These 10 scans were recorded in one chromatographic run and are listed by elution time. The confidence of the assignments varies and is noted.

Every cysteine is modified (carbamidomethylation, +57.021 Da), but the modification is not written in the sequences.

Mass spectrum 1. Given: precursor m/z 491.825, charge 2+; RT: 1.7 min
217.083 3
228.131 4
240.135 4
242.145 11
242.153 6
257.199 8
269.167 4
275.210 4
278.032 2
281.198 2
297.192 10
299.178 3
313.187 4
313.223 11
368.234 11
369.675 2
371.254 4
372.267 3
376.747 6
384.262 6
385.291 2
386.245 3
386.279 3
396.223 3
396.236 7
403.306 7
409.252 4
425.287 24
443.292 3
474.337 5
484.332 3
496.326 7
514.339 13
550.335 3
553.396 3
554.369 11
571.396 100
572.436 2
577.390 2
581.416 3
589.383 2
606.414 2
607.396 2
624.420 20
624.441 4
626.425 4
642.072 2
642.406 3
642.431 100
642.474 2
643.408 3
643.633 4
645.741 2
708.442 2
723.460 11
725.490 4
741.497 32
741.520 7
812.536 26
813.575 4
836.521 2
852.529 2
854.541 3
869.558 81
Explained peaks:
275.210	y2 +KK
403.306	y3 +K
474.337	y4 +A
571.396	y5 +P
642.431	y6 +A
741.497	y7 +V
371.254	y7^2
812.536	y8 +A
869.558	y9 +G
242.153	b3 +LGA
708.442	b8
836.521	b9 +K
257.199	y2-H2O
385.291	y3-H2O
386.279	y3-NH3
554.369	y5-NH3
852.529	y9-NH3
240.135	internal APA
297.192	internal PAK
425.287	internal PAKK
Candidates, best first:
  LGAVAPAKKK [more likely than not, 70%]
  LGVAAPAKKK [less likely, 5%]
  other [less likely, 25%]

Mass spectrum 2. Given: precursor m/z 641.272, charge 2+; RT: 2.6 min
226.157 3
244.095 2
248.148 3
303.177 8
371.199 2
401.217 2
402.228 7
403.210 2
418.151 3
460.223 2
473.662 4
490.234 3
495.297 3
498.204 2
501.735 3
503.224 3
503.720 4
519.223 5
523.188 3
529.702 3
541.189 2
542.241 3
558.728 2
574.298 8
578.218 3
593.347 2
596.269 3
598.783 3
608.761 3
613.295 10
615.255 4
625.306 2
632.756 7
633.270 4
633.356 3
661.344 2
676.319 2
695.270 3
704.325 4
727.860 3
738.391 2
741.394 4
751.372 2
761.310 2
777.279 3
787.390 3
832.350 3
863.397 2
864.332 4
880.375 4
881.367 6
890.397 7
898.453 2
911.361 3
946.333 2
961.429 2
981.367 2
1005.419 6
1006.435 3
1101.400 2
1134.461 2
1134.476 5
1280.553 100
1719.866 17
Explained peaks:
303.177	y2 +QR
890.397	y7
1005.419	y8 +D
1134.461	y9 +E
864.332	b7
558.728	y9-H2O^2
632.756	precursor-NH3^2
Candidates, best first:
  FEDDDKNDQR [highly likely, 85%]
  other [less likely, 15%]

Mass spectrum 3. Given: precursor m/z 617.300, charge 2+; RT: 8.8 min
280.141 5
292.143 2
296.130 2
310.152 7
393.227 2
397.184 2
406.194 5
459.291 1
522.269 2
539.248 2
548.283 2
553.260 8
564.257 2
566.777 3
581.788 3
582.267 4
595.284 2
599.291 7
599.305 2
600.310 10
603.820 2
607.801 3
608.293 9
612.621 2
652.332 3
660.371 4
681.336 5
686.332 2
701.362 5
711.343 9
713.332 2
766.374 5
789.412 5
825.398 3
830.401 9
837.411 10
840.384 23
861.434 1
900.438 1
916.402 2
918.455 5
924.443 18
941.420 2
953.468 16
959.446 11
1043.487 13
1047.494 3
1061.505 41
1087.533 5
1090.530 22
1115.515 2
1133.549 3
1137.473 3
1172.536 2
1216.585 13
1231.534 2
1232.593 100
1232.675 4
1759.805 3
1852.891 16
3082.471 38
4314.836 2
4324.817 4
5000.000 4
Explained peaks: no assignments
Candidates, best first: none found
Several fragments fit a peptide of similar m/z: FKEETPAEQR (2+), giving y5 600.310, y6 701.362, y7 830.401, y8 959.446, y9 1087.533

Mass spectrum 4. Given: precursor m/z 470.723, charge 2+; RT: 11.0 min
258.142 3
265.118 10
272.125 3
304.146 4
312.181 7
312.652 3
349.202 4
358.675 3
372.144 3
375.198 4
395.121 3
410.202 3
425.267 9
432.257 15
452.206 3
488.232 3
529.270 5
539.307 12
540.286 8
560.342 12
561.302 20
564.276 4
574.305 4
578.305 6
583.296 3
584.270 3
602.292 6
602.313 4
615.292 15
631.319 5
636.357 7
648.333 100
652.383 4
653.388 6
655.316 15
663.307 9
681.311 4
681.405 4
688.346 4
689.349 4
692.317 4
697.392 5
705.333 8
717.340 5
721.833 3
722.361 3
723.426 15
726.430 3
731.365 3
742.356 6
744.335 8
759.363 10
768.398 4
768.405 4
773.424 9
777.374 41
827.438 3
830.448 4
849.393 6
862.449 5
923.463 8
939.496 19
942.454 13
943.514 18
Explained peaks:
432.257	y4
561.302	y5 +E
648.333	y6 +S
777.374	y7 +E
759.363	y7-H2O
265.118	a2
Candidates, best first:
  YESEGISR [about even, 40%]
  YESEGLSR [about even, 40%]
  other [less likely, 20%]

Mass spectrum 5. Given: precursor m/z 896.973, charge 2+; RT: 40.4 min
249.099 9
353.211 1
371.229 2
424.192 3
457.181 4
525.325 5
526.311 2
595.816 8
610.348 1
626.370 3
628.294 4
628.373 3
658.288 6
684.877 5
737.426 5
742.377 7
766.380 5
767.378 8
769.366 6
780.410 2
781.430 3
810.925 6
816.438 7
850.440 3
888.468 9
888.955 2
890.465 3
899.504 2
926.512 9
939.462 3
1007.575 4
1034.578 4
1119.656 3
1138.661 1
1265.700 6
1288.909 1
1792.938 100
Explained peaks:
525.325	y4
626.370	y5 +T
1265.700	y11
737.426	y13^2 +HA
457.181	b4
769.366	b7 +AQL
939.462	b9 +VA
767.378	b14^2
371.229	y3-NH3
1119.656	y10-H2O
850.440	b8-H2O
888.468	precursor-NH3^2
1792.938	precursor
424.192	internal SHAQ
Candidates, best first:
  TMSHAQLVAEVTHQLK [highly likely, 95%]

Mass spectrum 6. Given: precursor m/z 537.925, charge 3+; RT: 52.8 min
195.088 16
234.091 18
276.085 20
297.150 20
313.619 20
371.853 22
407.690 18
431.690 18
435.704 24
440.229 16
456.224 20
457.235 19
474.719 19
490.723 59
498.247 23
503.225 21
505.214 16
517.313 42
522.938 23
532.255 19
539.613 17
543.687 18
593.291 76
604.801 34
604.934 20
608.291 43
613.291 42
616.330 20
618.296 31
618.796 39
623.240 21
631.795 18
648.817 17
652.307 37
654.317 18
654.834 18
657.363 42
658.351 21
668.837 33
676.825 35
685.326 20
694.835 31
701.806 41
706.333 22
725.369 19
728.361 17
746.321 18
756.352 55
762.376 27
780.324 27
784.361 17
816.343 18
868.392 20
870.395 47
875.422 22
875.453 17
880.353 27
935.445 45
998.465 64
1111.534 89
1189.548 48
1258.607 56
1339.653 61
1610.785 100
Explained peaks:
456.224	y4
593.291	y5 +H
297.150	y5^2
756.352	y6 +Y
870.395	y7 +N
435.704	y7^2
998.465	y8 +Q
1111.534	y9 +L
1258.607	y10 +F
490.723	y8-H2O^2
685.326	y11-H2O^2
613.291	b10-H2O^2
532.255	precursor-NH3^3
Candidates, best first:
  [-17.0265]-QLEFLQNYHSGHR [highly likely, 85%]
  other [less likely, 15%]

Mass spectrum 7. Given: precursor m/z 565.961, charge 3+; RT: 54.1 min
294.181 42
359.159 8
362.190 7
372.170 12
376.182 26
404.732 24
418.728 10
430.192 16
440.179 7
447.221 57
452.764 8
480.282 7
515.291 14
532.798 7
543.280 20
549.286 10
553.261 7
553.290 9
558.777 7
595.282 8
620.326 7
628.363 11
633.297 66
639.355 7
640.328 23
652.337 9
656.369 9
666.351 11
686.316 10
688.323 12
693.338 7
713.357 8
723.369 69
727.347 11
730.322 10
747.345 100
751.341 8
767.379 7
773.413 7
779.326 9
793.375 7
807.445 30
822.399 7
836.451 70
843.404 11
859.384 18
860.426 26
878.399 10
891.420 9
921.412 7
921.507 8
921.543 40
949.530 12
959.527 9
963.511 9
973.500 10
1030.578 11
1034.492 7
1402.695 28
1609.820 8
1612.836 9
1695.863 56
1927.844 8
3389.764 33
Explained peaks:
666.351	y5
362.190	y6^2 +G
836.451	y7 +I
418.728	y7^2
723.369	b7
860.426	b8 +H
973.500	b9 +I
843.404	b8-NH3
1695.863	precursor
Candidates, best first:
  SVPPNDIHIGEIYNK [more likely than not, 70%]
  other [less likely, 30%]

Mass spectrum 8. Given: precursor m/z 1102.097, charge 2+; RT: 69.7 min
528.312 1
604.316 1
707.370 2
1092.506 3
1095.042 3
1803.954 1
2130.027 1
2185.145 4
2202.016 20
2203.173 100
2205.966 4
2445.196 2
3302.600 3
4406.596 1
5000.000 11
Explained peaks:
707.370	y6
1803.954	y17
528.312	b5
2203.173	precursor
Candidates, best first:
  AQISKPAPSFEGIAVINGEFK [about even, 60%]
  other [about even, 40%]

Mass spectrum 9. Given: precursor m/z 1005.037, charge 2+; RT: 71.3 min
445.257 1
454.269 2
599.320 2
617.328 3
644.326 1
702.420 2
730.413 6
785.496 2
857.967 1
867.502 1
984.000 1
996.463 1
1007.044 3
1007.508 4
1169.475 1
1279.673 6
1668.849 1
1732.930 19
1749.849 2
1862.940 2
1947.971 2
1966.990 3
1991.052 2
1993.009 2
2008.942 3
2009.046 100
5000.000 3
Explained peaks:
1279.673	y11
1732.930	y16
617.328	b6
730.413	b7 +L
857.967	y16-H2O^2
599.320	b6-H2O
702.420	a7
445.257	internal LPPH
454.269	internal PGSVL
Candidates, best first:
  YLPGSVLPPHLSPFVEEK [about even, 60%]
  other [about even, 40%]

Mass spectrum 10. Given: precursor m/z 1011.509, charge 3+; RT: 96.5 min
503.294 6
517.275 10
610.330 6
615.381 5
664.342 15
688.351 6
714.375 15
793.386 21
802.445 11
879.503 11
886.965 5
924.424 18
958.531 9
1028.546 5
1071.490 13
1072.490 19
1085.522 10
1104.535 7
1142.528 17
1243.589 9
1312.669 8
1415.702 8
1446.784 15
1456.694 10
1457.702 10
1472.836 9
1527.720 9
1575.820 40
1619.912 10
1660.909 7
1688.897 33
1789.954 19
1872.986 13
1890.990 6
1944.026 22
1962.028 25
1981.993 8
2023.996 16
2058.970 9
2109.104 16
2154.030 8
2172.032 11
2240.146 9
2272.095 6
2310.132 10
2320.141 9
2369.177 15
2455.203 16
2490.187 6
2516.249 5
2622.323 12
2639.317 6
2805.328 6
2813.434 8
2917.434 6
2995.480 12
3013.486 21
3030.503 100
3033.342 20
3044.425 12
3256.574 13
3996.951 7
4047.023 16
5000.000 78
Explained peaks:
1446.784	y13
1575.820	y14 +E
1688.897	y15 +I
1789.954	y16 +T
2805.328	y25
1243.589	b11
1457.702	b13 +TI
886.965	y16-NH3^2
2455.203	b22-NH3
2639.317	b24-H2O
Candidates, best first:
  VQDHGSFTTRNTIESIEITRADGQTQK [about even, 60%]
  other [about even, 40%]

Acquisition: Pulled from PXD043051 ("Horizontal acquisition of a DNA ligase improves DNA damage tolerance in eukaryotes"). The sample derives from Adineta vaga. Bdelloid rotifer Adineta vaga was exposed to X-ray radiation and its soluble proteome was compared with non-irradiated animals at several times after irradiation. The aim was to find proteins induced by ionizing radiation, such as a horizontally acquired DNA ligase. Experimental condition: material: whole animal soluble protein extract. Peptides were produced with trypsin as the protease. The instrument in this experiment was timsTOF Pro.